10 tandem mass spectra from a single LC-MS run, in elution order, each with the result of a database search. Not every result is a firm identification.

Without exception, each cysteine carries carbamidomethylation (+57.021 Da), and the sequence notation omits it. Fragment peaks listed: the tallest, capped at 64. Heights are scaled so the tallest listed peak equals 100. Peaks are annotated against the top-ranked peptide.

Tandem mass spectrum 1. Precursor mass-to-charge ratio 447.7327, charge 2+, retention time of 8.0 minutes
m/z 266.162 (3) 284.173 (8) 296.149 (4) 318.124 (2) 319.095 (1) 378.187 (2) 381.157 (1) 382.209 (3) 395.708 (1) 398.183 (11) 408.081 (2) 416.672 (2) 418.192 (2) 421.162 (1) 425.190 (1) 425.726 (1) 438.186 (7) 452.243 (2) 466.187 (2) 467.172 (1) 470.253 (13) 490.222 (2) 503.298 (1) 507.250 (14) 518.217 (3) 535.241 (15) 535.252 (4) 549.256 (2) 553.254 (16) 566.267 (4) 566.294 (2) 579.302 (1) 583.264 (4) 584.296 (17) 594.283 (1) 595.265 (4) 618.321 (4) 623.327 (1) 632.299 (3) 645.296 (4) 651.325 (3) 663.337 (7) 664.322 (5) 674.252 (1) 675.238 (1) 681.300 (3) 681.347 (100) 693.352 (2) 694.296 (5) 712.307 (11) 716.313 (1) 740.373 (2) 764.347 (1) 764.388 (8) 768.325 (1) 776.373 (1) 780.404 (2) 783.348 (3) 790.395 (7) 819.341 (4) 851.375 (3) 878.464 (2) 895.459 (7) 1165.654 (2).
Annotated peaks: y2-H2O 266.162; y2 284.173; int PNW 398.183; y3-H2O 452.243; y3 470.253; int PNWH 535.241; y4 584.296; y5-NH3 664.322; y5 681.347
Possible sequences:
* NVPNWHK (99%)
PTMs: none
Monoisotopic mass: 893.4508 Da
Precursor mass error: +0.1 ppm

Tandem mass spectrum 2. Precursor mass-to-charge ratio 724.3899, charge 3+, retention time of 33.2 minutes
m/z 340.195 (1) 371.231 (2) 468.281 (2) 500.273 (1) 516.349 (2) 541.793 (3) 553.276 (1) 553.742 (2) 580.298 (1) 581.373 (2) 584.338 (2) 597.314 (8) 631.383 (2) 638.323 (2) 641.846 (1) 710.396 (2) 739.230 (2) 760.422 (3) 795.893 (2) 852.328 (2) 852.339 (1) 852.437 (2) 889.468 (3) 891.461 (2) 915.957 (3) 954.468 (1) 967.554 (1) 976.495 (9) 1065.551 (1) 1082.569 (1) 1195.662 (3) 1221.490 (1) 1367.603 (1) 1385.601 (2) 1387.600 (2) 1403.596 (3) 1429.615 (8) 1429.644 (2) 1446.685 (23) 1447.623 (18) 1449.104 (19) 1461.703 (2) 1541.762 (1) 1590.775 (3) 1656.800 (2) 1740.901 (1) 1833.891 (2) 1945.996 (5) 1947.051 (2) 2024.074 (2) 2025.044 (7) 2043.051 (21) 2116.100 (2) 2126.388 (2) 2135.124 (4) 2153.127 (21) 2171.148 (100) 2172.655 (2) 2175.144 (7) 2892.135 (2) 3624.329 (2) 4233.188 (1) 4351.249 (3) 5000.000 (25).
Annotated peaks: y3-NH3 371.231; b4 468.281; y4 516.349; b9++ 541.793; b5 581.373; y5 631.383; b11++ 641.846; y6 760.422; y13++ 795.893; y14++ 852.437; y7 889.468; b8 967.554; y8 976.495; b9-NH3 1065.551; b9 1082.569; b10 1195.662; y13 1590.775; y16 1945.996; b17 2025.044; y17 2043.051; p 2171.148
Possible sequences:
* KPIEIKEEDLSEEDKQLK (99%)
PTMs: none
Monoisotopic mass: 2170.1369 Da
Precursor mass error: +5.1 ppm

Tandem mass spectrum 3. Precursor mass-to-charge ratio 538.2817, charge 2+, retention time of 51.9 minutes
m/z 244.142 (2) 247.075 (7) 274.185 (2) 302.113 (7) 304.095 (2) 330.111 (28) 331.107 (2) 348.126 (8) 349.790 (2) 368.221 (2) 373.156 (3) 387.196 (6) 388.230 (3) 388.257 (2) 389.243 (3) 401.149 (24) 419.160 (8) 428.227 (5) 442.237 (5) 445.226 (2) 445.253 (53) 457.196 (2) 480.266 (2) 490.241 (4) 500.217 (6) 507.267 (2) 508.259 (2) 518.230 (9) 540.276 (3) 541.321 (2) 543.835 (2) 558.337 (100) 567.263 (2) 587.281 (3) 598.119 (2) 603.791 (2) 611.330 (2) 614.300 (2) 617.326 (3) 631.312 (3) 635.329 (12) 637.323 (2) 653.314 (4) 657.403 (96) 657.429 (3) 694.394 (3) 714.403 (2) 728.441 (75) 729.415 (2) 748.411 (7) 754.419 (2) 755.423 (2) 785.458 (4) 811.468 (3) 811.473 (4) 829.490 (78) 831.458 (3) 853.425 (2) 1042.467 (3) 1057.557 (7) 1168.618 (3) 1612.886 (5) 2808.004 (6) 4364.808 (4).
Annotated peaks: b2 247.075; y2 274.185; b3-H2O 330.111; b3 348.126; y3 388.230; b4-H2O 401.149; b4 419.160; y4-NH3 428.227; y4 445.253; b5-H2O 500.217; b5 518.230; y5 558.337; b6 631.312; y6 657.403; y7 728.441; y8-H2O 811.473; y8 829.490
Possible sequences:
* DMTAVLGNVR (99%)
PTMs: none
Monoisotopic mass: 1074.5492 Da
Precursor mass error: -0.3 ppm

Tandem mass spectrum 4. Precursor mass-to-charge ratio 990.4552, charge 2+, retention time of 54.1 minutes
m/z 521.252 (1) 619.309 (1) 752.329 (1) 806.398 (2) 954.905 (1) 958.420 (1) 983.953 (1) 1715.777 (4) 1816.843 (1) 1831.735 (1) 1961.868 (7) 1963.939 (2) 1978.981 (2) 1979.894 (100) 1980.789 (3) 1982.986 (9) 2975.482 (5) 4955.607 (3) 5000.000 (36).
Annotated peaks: y4 521.252; y12++ 752.329; y6 806.398; b8 958.420; y14 1715.777; y15 1816.843; p 1979.894
Possible sequences:
* YTIVDDNHTDWVSCVR (90%)
PTMs: only the fixed ones
Monoisotopic mass: 1978.8843 Da
Precursor mass error: +5.8 ppm
Protein match: Small ribosomal subunit protein RACK1 (EDS130_LOCUS588, A0A813XEJ9)
Position in protein: 147-162

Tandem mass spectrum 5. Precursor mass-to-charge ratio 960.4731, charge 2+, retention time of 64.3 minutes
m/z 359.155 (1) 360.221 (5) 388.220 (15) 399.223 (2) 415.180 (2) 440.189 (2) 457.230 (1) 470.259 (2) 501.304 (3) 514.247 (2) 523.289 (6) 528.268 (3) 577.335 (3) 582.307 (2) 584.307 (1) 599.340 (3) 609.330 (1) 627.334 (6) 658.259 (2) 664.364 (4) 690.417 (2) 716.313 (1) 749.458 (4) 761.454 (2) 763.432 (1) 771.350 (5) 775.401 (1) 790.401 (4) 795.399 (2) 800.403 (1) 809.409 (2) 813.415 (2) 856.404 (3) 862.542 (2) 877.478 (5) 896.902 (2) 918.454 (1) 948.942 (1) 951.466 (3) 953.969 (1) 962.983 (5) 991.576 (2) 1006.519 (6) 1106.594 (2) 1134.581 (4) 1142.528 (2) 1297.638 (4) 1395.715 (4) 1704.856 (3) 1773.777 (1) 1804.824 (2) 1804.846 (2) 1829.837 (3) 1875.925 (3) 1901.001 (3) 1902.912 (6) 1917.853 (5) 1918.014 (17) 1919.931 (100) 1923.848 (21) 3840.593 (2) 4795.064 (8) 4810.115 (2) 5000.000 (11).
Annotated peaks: b4 440.189; y5 577.335; b6 658.259; y6 690.417; y7 761.454; b7 771.350; y14-H2O++ 800.403; y14++ 809.409; p-H2O++ 951.466; y15 1704.856; p 1919.931
Possible sequences:
* TNSHSMIDCLALSTLTR (90%)
PTMs: only the fixed ones
Monoisotopic mass: 1918.9241 Da
Precursor mass error: +3.9 ppm

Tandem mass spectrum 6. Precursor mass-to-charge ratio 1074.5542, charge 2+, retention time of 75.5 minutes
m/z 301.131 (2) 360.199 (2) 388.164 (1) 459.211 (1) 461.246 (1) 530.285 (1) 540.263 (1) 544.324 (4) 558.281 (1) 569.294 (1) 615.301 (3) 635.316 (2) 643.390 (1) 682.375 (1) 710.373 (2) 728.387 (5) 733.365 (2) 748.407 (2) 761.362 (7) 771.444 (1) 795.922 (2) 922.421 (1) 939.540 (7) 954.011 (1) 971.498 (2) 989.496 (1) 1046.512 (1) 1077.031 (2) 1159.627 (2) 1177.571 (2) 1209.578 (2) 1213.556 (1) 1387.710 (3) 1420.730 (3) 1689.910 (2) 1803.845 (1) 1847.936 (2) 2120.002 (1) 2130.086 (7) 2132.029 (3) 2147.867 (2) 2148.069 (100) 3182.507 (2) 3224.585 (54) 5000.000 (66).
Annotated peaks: y3 360.199; b4 459.211; a5 530.285; b5-H2O 540.263; y5 544.324; b5 558.281; b6 615.301; y6 643.390; b7-H2O 710.373; b7 728.387; y7 771.444; y16++ 795.922; y9 939.540; b10-H2O 971.498; b10 989.496; b11 1046.512; y11 1159.627; b12 1209.578; y14 1420.730; y17 1689.910
Possible sequences:
* LEESVGIGGFGYPAQVAINAR (90%)
PTMs: none
Monoisotopic mass: 2147.1011 Da
Precursor mass error: -3.4 ppm

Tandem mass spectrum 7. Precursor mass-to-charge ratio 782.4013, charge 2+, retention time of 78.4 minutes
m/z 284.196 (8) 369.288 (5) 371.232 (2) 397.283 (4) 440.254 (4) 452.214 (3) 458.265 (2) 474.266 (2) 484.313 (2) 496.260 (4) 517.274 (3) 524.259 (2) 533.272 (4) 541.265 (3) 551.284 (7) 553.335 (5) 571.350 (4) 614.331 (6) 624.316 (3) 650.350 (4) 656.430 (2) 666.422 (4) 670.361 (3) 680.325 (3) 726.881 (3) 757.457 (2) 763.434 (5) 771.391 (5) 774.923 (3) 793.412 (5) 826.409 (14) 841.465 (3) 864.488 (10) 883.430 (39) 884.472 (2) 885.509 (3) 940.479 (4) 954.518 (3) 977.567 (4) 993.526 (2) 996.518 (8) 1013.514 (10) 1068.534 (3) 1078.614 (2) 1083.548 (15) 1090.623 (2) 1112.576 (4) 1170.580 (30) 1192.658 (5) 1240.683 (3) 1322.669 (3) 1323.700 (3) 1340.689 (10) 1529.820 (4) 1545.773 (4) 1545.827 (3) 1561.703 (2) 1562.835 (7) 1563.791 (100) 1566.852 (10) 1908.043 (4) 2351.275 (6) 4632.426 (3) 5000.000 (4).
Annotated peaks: b4 452.214; y4 496.260; b5-H2O 533.272; b5 551.284; y5 624.316; b6 680.325; y12++ 726.881; y6 771.391; b7 793.412; y7 884.472; b8 940.479; y8 1013.514; b9 1068.534; y9 1112.576; y10 1240.683; p 1563.791
Possible sequences:
* (-17.03)-QPDKVELFQFMAK (90%)
PTMs: cyclisation to pyroglutamate on the N-terminus
Monoisotopic mass: 1562.7803 Da
Precursor mass error: +5.0 ppm

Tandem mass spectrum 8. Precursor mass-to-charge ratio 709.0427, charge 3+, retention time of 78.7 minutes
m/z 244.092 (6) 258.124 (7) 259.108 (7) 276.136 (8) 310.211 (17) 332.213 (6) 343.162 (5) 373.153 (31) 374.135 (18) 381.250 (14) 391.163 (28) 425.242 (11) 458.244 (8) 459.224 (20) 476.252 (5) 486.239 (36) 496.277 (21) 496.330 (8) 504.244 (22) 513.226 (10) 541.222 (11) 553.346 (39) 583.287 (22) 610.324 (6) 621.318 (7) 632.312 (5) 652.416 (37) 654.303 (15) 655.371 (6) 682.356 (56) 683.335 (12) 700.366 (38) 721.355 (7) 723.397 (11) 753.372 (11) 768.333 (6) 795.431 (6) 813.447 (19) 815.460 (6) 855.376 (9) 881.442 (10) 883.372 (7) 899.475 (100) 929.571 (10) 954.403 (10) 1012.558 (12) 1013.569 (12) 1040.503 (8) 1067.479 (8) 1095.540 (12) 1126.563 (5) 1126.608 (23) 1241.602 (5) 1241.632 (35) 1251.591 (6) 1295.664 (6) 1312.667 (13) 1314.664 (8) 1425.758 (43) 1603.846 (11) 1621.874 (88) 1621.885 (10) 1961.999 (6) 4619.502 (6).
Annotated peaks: int ADG 244.092; b2-H2O 258.124; b2-NH3 259.108; b2 276.136; int IPV 310.211; int DGGI 343.162; b3-H2O 373.153; b3-NH3 374.135; int PVIA 381.250; b3 391.163; int DIPV 425.242; a4 476.252; b4-H2O 486.239; int PVIAD 496.277; y4 496.330; b4 504.244; y5 553.346; b5-H2O 583.287; y12++ 621.318; y6 652.416; b6-H2O 682.356; b6-NH3 683.335; b6 700.366; b7-H2O 795.431; b7 813.447; y8 899.475; y9 1012.558; y9 isotope 1013.569; b11-H2O 1095.540; y11 1126.608; y12 1241.632; b13-H2O 1295.664; y13 1312.667; y14 1425.758; y16-H2O 1603.846; y16 1621.874; b19-NH3 1961.999
Possible sequences:
* QFDIPVIADGGISCVGHIVK (99%)
PTMs: only the fixed ones
Monoisotopic mass: 2124.1038 Da
Precursor mass error: +1.2 ppm

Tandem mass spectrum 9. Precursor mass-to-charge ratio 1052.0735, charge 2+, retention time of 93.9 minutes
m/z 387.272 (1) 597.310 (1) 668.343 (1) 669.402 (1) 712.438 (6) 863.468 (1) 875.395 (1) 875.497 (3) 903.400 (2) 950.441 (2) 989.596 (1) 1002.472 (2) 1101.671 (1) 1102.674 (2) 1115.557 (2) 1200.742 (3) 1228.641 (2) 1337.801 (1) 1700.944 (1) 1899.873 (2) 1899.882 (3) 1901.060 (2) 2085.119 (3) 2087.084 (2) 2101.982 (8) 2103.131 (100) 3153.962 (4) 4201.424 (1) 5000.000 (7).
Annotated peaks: y3 387.272; y11++ 669.402; y6 712.438; y7 875.497; b8 903.400; b9 1002.472; y9 1101.671; b10 1115.557; y10 1200.742; b11 1228.641; y11 1337.801; y14 1700.944; y16 1901.060; p 2103.131
Possible sequences:
* MASLFSEHVLLYPLDVLR (99%)
PTMs: none
Monoisotopic mass: 2102.1234 Da
Precursor mass error: +4.3 ppm

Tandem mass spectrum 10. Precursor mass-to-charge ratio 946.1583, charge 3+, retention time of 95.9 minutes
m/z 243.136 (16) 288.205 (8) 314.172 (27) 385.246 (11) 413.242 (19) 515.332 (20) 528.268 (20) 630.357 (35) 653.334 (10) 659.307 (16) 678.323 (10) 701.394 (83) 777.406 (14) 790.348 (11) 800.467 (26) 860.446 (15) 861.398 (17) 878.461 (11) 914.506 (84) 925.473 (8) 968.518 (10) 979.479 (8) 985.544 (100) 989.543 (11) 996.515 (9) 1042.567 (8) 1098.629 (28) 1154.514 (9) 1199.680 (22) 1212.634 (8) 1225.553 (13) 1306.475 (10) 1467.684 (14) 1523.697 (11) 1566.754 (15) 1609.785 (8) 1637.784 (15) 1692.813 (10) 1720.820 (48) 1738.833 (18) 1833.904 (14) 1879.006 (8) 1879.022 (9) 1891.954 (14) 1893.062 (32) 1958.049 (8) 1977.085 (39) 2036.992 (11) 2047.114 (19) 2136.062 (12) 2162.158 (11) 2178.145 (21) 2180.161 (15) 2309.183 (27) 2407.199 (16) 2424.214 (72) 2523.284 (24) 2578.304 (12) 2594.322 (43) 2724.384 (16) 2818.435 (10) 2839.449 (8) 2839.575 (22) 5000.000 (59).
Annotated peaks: b2 243.136; y2 288.205; b3 314.172; a4 385.246; b4 413.242; y4 515.332; b5 528.268; y5 630.357; b6 659.307; y6 701.394; y7 800.467; y22++ 1212.634; b20 2136.062; y21 2309.183; y22-NH3 2407.199; y22 2424.214; y23 2523.284; y24 2594.322
Possible sequences:
* IEAVDMM(+15.99)APHLVCVAAIAKVADNLIR (70%)
* IEAVDMMAPH(+15.99)LVCVAAIAKVADNLIR (10%)
* IEAVDMMAP(+15.99)HLVCVAAIAKVADNLIR (5%)

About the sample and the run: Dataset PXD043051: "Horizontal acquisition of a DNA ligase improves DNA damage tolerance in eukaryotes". The sample comes from Adineta vaga. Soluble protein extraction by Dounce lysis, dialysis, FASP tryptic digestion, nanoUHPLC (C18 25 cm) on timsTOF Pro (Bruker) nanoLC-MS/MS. The proteins underwent trypsin digestion. Instrument | timsTOF Pro.